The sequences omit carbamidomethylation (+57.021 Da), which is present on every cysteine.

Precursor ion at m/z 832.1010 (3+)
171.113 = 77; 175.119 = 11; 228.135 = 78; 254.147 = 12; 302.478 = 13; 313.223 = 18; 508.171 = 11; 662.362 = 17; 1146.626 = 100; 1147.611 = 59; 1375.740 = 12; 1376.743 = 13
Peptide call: VAGLTAGGDDYVTKPFSLEEVVAR [60%]
Observed mass: 2493.281 Da
Interpreted peaks:
m/z 175.119: y1
m/z 1146.626: y10
m/z 1375.740: y12
m/z 171.113: b2
m/z 228.135: b3
m/z 1376.743: y12 iso1

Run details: Species: Microbacterium sp. LEw-1055. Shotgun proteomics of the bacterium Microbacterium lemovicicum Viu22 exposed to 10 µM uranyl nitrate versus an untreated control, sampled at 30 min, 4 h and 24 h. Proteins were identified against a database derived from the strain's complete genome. Sample conditions: strain: Viu22. Protease used: trypsin. The instrument used was Q Exactive HF.